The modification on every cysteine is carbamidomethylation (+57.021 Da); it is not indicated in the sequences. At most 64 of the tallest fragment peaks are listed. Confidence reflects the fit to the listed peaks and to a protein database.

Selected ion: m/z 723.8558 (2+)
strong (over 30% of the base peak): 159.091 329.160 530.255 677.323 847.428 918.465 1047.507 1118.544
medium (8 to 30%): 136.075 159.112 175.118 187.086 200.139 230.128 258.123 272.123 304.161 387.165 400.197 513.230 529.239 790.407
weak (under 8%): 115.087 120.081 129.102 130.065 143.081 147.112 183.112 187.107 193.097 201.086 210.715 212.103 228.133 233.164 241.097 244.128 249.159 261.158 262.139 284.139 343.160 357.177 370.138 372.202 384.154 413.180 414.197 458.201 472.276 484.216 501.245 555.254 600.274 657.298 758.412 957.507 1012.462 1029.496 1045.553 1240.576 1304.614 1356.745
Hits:
- AAWAEAGLFPEER: confident
Molecular formula: C66H95N17O20
Calculated mass: 1445.6939 Da
Bond coverage: 10 of 12
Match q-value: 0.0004
From protein: transketolase (LOC116305455, A0A6P8IW28)
Position in protein: 84-96
Cleavage: one end was not made by the enzyme
Peak identities:
159.09,imm. W
847.43,y7
918.47,y8
1047.51,y9
1118.54,y10
530.26,y4
677.32,y5
329.16,b3
258.12,int(AW)
400.20,b4
304.16,y2
790.41,y6
175.12,y1
513.23,y4-NH3
387.17,int(WAE)
272.12,int(AEA)
529.24,b5
230.13,int(AW-CO)
458.20,int(AWAE)
1029.50,y9-H2O
657.30,b7
143.08,b2
120.08,imm. F
115.09,a2
501.25,a5
600.27,b6
201.09,int(AE)
1304.61,y11
372.20,a4
233.16,int(LF-CO)
261.16,int(LF)

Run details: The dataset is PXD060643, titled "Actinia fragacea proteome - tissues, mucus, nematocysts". Material from Actinia fragacea was analysed. The sample: material: nematocysts; extract: SDT buffer protein extract, trypsin digest. Protein digestion was performed with trypsin. Spectrometer: Q Exactive HF.